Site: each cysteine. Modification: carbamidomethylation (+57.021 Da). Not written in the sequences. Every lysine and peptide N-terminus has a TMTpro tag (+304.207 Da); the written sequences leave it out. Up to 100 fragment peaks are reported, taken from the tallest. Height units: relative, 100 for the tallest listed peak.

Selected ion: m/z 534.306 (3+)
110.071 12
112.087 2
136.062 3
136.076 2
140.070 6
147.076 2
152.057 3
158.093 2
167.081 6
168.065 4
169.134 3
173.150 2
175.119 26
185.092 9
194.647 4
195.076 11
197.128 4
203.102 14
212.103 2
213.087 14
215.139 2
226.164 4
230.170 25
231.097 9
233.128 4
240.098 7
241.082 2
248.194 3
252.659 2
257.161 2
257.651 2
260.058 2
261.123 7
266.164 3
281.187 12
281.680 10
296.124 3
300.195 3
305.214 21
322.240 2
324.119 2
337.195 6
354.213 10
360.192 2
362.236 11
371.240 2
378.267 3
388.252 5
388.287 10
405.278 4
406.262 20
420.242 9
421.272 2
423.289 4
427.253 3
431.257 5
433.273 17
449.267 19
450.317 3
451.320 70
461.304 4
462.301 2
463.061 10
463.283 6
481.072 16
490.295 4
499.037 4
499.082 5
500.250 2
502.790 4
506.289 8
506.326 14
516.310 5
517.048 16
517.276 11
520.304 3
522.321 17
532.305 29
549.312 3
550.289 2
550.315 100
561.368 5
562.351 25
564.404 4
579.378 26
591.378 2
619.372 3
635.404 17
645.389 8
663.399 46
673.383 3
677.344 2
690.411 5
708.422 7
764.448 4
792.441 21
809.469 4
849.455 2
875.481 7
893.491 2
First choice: GSTIETEQK (0.99)
Mods: only the fixed ones | Elemental formula: C56[13C]14H119N13[15N]4O24 | Calculated monoisotopic mass: 1599.8965 Da | Cleavages seen: 8 of 8 | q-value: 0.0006 | Source protein: Protein enabled homolog (ENAH, Q8N8S7) | Protein positions: 462-470 | Species: Homo sapiens | Order not shown by the fragments: none
Matched peaks:
- int TI-H2O, 197.128
- int ET-CO, 203.102
- int ET-H2O, 213.087
- int TI, 215.139
- y1²⁺, 226.164
- int ET, 231.097
- y2-NH3²⁺, 281.680
- whole tag, 305.214
- b1, 362.236
- a2, 421.272
- b2-H2O, 431.257
- b2, 449.267
- y1, 451.320
- a3, 522.321
- b3-H2O, 532.305
- b3, 550.315
- y2-H2O, 561.368
- y2-NH3, 562.351
- y2, 579.378
- a4, 635.404
- b4-H2O, 645.389
- b4, 663.399
- y3-H2O, 690.411
- y3, 708.422
- a5, 764.448
- b5, 792.441
- y4, 809.469
- b6-H2O, 875.481
- b6, 893.491

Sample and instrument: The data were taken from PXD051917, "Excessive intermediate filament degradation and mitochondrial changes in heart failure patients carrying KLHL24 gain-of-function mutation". Source organism: Homo sapiens. Enzyme: trypsin. Instrument: Orbitrap Exploris 480 (fragmentation by HCD).